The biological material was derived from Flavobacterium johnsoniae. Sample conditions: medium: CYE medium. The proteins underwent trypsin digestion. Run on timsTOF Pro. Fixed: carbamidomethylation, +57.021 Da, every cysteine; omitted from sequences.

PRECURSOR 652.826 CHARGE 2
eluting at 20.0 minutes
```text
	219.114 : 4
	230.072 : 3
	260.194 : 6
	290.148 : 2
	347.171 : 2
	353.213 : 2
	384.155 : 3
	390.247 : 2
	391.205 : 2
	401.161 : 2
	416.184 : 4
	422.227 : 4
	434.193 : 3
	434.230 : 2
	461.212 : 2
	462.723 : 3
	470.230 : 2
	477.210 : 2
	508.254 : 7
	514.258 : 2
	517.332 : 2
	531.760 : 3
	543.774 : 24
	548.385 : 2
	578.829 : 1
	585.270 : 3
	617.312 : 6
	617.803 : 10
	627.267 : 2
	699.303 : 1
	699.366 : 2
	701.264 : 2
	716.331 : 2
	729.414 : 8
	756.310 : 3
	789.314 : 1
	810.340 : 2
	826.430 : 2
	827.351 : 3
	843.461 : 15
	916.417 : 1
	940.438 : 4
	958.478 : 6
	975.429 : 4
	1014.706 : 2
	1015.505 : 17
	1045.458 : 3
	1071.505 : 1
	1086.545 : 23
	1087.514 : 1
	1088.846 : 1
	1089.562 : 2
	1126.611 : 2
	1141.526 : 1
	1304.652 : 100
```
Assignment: AFAGDNPDKELK [0.99]
PTMs: none | Elemental formula: C57H89N15O20 | Theoretical neutral mass: 1303.6408 Da | Intensity explained: 72% | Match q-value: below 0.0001 | Precursor neutral mass: 1303.637 Da | Order not fixed by the main ion series: P7-D8, L11-K12
Fragment matches:
260.194  y2
517.332  y4
729.414  y6
843.461  y7
422.227  y7(2+)
958.478  y8
1015.505  y9
508.254  y9(2+)
1086.545  y10
543.774  y10(2+)
617.312  y11(2+)
219.114  b2
290.148  b3
347.171  b4
916.417  b9
1045.458  b10
826.430  y7-NH3
1141.526  b11-NH3
1304.652  prec